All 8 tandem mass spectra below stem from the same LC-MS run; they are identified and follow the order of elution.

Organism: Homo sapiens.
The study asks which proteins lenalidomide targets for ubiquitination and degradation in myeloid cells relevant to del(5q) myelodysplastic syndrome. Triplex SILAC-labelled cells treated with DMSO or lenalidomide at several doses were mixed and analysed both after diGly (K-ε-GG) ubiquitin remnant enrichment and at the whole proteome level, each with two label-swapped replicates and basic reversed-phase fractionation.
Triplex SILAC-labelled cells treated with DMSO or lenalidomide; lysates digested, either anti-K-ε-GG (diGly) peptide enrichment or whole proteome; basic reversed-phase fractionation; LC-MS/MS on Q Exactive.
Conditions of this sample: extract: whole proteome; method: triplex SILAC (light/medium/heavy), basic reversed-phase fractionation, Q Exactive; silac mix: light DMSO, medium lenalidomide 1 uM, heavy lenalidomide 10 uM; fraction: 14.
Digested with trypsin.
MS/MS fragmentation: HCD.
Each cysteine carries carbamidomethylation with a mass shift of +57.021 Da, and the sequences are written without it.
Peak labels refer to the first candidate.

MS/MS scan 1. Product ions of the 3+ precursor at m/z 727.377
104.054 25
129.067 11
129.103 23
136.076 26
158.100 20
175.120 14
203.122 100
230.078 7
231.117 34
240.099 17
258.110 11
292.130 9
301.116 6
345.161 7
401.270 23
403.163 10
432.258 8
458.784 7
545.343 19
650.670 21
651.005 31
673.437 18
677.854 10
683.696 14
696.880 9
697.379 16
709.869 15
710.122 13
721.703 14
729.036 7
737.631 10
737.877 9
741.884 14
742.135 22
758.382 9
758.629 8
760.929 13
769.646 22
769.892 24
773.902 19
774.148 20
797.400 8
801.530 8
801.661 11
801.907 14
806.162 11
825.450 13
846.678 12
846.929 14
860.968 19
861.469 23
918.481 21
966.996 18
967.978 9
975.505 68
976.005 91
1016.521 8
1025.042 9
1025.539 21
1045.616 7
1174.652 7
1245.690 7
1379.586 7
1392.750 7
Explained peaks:
203.122 → a2
976.005 → y16^2 M+1
975.505 → y16^2
231.117 → b2
651.005 → y16^3 M+1
104.054 → M immonium
401.270 → y6^2
861.469 → y14^2 M+1
650.670 → y16^3
1025.539 → y17^2 M+1
918.481 → y15^2
860.968 → y14^2
545.343 → y4
966.996 → y16-17^2
673.437 → y5
683.696 → y17^3
175.120 → y1
721.703 → p-17^3
760.929 → y12^2
825.450 → y13^2
1025.042 → y17^2
696.880 → y11^2
432.258 → y3
801.530 → y6
1016.521 → y17-17^2
345.161 → b3
1379.586 → b12
458.784 → y7^2
230.078 → internal ND
1392.750 → y11
1174.652 → y9
1245.690 → y10
301.116 → internal NDA
Best candidate: MVNDAEKFAEEDKKLKER - 0.99

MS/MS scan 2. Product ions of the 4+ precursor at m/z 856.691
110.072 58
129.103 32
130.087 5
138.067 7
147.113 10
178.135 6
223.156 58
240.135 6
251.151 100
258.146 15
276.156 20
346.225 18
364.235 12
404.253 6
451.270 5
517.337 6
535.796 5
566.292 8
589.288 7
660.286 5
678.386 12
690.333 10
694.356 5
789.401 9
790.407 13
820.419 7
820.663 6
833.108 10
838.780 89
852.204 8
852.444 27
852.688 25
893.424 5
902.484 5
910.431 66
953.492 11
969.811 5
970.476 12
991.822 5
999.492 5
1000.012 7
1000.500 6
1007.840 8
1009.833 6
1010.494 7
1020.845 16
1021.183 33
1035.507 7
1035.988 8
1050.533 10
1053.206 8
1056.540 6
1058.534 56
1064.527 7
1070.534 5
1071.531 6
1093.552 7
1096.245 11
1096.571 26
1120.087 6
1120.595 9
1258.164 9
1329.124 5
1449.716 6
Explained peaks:
251.151 → b2
838.780 → y21^3
910.431 → b8
223.156 → a2
110.072 → H immonium
1058.534 → y27^3
1021.183 → y26^3 M+1
129.103 → y1-18
852.444 → p-17^4
852.688 → p-17^4 M+1
276.156 → y2
346.225 → b3-18
1020.845 → y26^3
258.146 → y2-18
364.235 → b3
678.386 → y11^2
953.492 → y24^3
147.113 → y1
690.333 → b18^3
566.292 → b5
517.337 → y4
404.253 → y3
130.087 → y1-17
694.356 → b6
969.811 → b25^3
451.270 → b4
Best candidate: HLLSDQTDPFNRSPLTMDQIRPNTELKEK - 0.90

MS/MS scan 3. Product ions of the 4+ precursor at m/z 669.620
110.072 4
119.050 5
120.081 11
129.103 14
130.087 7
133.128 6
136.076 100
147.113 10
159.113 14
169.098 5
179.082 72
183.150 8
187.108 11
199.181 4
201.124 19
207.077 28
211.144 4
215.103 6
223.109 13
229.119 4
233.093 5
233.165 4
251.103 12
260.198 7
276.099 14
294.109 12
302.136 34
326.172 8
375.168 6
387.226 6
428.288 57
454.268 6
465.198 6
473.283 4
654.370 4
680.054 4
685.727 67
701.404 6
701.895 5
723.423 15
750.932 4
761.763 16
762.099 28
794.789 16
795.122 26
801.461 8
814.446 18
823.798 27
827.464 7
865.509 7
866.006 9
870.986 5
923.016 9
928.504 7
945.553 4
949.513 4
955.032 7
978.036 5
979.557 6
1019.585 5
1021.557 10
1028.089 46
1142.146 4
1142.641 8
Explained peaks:
136.076 → Y immonium
179.082 → a1
685.727 → y18^3
428.288 → y4
1028.089 → y18^2
302.136 → internal SVD
762.099 → y20^3 M+1
207.077 → b1
823.798 → y22^3
795.122 → y21^3 M+1
201.124 → internal TV
794.789 → y21^3
761.763 → y20^3
723.423 → y19^3
159.113 → internal SV-28
129.103 → y1-18
276.099 → b2-18
294.109 → b2
187.108 → internal SV
120.081 → F immonium
147.113 → y1
923.016 → y16^2
866.006 → y15^2 M+1
326.172 → internal DIP
1142.641 → y20^2 M+1
801.461 → y14^2
183.150 → internal IP-28
260.198 → y2
865.509 → y15^2
130.087 → y1-17
701.404 → y12^2
979.557 → y17^2
215.103 → internal VD
375.168 → b3-18
454.268 → internal PLDK
169.098 → internal PA
473.283 → y8^2
1142.146 → y20^2
229.119 → internal DI
945.553 → y8
211.144 → internal IP
750.932 → y13^2
Best candidate: (+43.01)-YSVDIPLDKTVVNKDVFRDPALK - 0.99

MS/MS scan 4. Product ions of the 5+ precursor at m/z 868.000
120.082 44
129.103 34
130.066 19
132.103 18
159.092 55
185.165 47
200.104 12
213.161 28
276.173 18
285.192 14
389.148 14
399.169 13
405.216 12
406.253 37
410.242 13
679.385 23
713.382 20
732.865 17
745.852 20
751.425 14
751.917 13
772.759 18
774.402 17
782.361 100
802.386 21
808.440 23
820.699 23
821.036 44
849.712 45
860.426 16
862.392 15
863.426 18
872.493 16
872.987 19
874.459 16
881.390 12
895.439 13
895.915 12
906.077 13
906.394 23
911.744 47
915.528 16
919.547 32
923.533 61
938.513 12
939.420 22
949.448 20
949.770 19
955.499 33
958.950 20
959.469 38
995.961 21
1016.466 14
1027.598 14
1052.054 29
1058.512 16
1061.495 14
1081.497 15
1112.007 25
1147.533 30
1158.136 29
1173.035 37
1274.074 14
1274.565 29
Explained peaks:
782.361 → y20^3
159.092 → W immonium
911.744 → y23^3
849.712 → y22^3
120.082 → F immonium
821.036 → y21^3 M+1
1173.035 → y20^2
1274.565 → y22^2 M+1
820.699 → y21^3
802.386 → b14^2
745.852 → b13^2
958.950 → y16^2
949.448 → y24^3
713.382 → y6
276.173 → b2
860.426 → y7
874.459 → b8
1016.466 → y17^2
1274.074 → y22^2
389.148 → internal CDL
895.439 → b15^2
405.216 → b3
Best candidate: FKEPPAFGPMCDLLWSDPSEDFGNEKSQEHFSHNTVR - 0.90

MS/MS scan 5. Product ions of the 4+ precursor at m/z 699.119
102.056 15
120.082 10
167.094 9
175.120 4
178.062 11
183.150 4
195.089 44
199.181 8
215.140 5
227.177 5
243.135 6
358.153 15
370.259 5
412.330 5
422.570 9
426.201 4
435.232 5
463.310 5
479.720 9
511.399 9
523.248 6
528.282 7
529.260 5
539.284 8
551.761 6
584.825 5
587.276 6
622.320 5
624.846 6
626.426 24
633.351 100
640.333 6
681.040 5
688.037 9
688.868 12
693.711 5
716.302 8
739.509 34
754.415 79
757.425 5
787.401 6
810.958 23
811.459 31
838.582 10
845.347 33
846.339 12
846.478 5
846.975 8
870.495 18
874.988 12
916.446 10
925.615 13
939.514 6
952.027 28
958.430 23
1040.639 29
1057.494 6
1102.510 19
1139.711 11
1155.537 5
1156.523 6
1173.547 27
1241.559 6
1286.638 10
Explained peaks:
633.351 → y11^2
754.415 → y13^2
811.459 → y14^2 M+1
1173.547 → b11
810.958 → y14^2
1102.510 → b10
102.056 → E immonium
874.988 → y16^2
688.868 → y12-18^2
1286.638 → b12
120.082 → F immonium
916.446 → b8
422.570 → y11^3
539.284 → b5
846.975 → y15^2 M+1
199.181 → internal LI-28
528.282 → y9^2
1156.523 → b11-17
243.135 → internal IE
787.401 → b7
640.333 → b6
939.514 → y17^2
215.140 → internal IE-28
1155.537 → b11-18
584.825 → y10^2
227.177 → internal LI
846.478 → y15^2
622.320 → b6-18
435.232 → y7^2
175.120 → y1
183.150 → a2
426.201 → internal PDNV
Best candidate: LPDNVTFEEGALIEPLSVGIHACRR - 0.95

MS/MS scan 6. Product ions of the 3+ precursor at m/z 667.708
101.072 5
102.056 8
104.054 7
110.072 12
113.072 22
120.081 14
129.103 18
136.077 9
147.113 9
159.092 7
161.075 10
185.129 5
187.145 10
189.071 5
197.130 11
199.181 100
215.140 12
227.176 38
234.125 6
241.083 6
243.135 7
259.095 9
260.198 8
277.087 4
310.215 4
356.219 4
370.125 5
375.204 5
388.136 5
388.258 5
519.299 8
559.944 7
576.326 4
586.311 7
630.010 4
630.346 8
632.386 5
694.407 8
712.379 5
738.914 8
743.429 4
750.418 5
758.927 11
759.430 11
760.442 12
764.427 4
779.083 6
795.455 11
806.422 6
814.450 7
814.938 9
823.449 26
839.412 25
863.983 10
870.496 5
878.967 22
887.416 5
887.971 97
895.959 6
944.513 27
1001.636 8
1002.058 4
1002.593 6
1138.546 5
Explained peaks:
199.181 → a2
887.971 → y14^2
227.176 → b2
944.513 → y15^2
823.449 → y13^2
878.967 → y14-18^2
129.103 → y1-18
215.140 → internal LE-28
760.442 → y6
759.430 → y12^2 M+1
758.927 → y12^2
259.095 → internal EE
147.113 → y1
814.938 → y13-17^2
694.407 → y11^2
260.198 → y2
630.346 → y15^3 M+1
102.056 → E immonium
519.299 → y4
243.135 → internal LE
104.054 → M immonium
814.450 → y13-18^2
241.083 → internal EE-18
632.386 → y5
388.258 → y3
370.125 → internal EEE-18
388.136 → internal EEE
750.418 → y12-17^2
101.072 → Q immonium
630.010 → y15^3
356.219 → b3
Best candidate: LLEEEEEKLKQLMQLK - 0.99

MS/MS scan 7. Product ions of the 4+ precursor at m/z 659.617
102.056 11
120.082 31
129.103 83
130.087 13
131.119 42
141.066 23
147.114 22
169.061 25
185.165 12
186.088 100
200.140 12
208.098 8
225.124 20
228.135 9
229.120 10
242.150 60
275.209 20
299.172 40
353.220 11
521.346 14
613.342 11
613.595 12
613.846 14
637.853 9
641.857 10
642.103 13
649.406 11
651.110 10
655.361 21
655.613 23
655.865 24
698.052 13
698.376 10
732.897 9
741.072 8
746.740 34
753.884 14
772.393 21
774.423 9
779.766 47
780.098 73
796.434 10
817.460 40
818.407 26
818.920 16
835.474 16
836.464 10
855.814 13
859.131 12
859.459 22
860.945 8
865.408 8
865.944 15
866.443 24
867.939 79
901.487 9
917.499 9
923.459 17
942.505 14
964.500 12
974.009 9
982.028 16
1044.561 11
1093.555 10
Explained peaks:
186.088 → b2
129.103 → y1-18
780.098 → y19^3 M+1
779.766 → y19^3
817.460 → y20^3
299.172 → b3
746.740 → y18^3
120.082 → F immonium
169.061 → b2-17
655.865 → p-17^4 M+2
655.613 → p-17^4 M+1
147.114 → y1
655.361 → p-17^4
275.209 → y2
835.474 → y7
982.028 → y16^2
521.346 → y4
613.846 → y20^4 M+2
642.103 → y21^4 M+1
130.087 → y1-17
613.595 → y20^4 M+1
964.500 → y8
613.342 → y20^4
649.406 → y5
102.056 → E immonium
1044.561 → b9
796.434 → y13^2
641.857 → y21^4
1093.555 → y9
836.464 → b14^2
917.499 → y15^2
Best candidate: ANLVFKEIEKKLEEEGEQFVKK - 0.99

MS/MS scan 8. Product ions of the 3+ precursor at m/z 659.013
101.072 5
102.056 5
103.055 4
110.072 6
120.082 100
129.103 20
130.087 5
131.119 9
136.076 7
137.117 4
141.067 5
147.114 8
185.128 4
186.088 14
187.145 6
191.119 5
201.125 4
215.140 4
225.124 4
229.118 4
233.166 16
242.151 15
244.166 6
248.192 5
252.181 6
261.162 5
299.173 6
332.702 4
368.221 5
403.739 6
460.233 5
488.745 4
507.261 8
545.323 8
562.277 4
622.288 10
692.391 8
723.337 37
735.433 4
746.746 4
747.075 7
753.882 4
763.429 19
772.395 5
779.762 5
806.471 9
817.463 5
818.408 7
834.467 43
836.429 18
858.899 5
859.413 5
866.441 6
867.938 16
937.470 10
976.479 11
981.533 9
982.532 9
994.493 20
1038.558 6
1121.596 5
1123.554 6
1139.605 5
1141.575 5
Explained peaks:
120.082 → F immonium
834.467 → b7
723.337 → y6
129.103 → y1-18
994.493 → y9
763.429 → b6
836.429 → y7
233.166 → internal LF-28
242.151 → internal QL
976.479 → y9-18
622.288 → y5
937.470 → y8
982.532 → b8 M+1
981.533 → b8
806.471 → a7
507.261 → y4
147.114 → y1
545.323 → b4
692.391 → b5
818.408 → y7-18
187.145 → internal TL-28
1038.558 → b9
1123.554 → y10-18
772.395 → y14^2
1121.596 → b10-18
460.233 → y8-18^2
101.072 → Q immonium
130.087 → y1-17
1139.605 → b10
261.162 → internal LF
215.140 → internal TL
562.277 → y10-18^2
201.125 → internal SL
735.433 → a6
488.745 → y9-18^2
Best candidate: FRQLFAAFGTLTDCSLK - 0.99